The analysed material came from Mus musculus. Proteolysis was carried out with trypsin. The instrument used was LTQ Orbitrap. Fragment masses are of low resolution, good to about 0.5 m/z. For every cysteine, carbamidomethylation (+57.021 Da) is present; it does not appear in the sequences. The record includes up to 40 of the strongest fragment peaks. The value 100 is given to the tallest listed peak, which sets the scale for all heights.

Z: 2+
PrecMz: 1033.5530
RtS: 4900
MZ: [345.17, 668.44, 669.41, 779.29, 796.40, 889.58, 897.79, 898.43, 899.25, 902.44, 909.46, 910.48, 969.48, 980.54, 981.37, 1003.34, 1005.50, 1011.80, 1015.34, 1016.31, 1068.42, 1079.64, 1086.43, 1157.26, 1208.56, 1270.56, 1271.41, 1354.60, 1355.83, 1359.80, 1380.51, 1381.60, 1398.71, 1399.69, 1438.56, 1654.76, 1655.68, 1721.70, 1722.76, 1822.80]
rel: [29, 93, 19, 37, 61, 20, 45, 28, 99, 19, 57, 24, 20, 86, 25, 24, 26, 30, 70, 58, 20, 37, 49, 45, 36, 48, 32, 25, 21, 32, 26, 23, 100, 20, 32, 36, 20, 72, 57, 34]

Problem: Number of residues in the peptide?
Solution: The peptide has 20 residues.

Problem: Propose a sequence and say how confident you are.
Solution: APSGVSETEEVALQPLLTPK (prob. 0.99)

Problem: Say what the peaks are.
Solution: 345.17 y(3), 668.44 y(6), 796.40 y(7), 909.46 y(8), 910.48 y(8) M+1, 969.48 b(10)-18, 980.54 y(9), 981.37 y(9) M+1, 1068.42 b(11)-18, 1079.64 y(10), 1086.43 b(11), 1208.56 y(11), 1270.56 b(13), 1271.41 b(13) M+1, 1380.51 b(14)-18, 1398.71 b(14), 1399.69 b(14) M+1, 1438.56 y(13), 1654.76 y(15), 1655.68 y(15) M+1, 1721.70 b(17), 1722.76 b(17) M+1, 1822.80 b(18)

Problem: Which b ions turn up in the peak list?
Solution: b11, b13, b14, b17 and b18.

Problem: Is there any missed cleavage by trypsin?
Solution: Count: 0.

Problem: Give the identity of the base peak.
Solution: Identity of m/z 1398.71: b(14) - the first 14 residues (APSGVSETEEVALQ), charge 1+.

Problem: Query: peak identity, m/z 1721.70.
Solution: That's b(17) at m/z 1721.70, in other words the first 17 residues (APSGVSETEEVALQPLL), charge 1+.